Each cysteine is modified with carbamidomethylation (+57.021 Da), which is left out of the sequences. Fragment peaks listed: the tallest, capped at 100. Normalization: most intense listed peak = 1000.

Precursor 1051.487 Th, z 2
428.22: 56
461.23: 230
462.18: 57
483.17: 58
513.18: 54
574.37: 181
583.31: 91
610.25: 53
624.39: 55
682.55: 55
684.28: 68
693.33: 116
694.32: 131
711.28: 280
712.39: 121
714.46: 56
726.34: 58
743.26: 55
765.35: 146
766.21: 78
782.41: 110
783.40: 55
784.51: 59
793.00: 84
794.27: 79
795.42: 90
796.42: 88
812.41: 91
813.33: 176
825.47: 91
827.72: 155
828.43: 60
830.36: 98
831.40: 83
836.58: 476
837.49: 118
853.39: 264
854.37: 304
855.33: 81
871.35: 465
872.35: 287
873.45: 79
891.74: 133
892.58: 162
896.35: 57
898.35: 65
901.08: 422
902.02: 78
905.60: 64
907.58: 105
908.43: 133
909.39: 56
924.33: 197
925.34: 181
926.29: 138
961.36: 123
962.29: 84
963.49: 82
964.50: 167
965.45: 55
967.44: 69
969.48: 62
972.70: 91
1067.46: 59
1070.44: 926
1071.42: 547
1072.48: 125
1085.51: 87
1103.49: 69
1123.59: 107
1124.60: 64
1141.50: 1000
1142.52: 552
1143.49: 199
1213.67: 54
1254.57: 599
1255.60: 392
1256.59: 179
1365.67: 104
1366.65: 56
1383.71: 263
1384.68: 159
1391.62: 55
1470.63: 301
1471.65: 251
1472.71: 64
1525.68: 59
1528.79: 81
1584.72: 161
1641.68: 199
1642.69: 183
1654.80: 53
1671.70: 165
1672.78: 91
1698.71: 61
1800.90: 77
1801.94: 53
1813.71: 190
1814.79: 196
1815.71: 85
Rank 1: TTVESNSELAAQCHLGDAAK (confidence 90%)
Modified residues: only the fixed ones
Elemental formula: C85H140N26O34S
Fragment assignments: 461.23 (y5), 462.18 (y5 M+1), 574.37 (y6), 693.33 (y7-H2O), 694.32 (y7-NH3), 711.28 (y7), 712.39 (y7 M+1), 793.00 (y15^2), 830.36 (b8-H2O), 836.58 (y16^2), 853.39 (y8-H2O), 854.37 (y8-NH3), 855.33 (y8-NH3 M+1), 871.35 (y8), 872.35 (y8 M+1), 901.08 (y17^2), 907.58 (b17^2), 961.36 (b9), 962.29 (b9 M+1), 1070.44 (y10), 1071.42 (y10 M+1), 1085.51 (b11-H2O), 1103.49 (b11), 1141.50 (y11), 1142.52 (y11 M+1), 1213.67 (b12-H2O), 1254.57 (y12), 1255.60 (y12 M+1), 1383.71 (y13), 1384.68 (y13 M+1), 1391.62 (b13), 1470.63 (y14), 1471.65 (y14 M+1), 1584.72 (y15), 1641.68 (b15), 1642.69 (b15 M+1), 1654.80 (y16-NH3), 1671.70 (y16), 1672.78 (y16 M+1), 1698.71 (b16), 1800.90 (y17), 1801.94 (y17 M+1), 1813.71 (b17), 1814.79 (b17 M+1)

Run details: The sample: organism: Bdellovibrio bacteriovorus; material: cells; extract: sucrose gradient top fraction (soluble cytosolic proteins); method: LTQ Orbitrap Velos, CID, 120 min stepped gradient. The enzyme used for digestion was trypsin. Fragmentation was carried out by CID. Fragment tolerance: 0.5 m/z.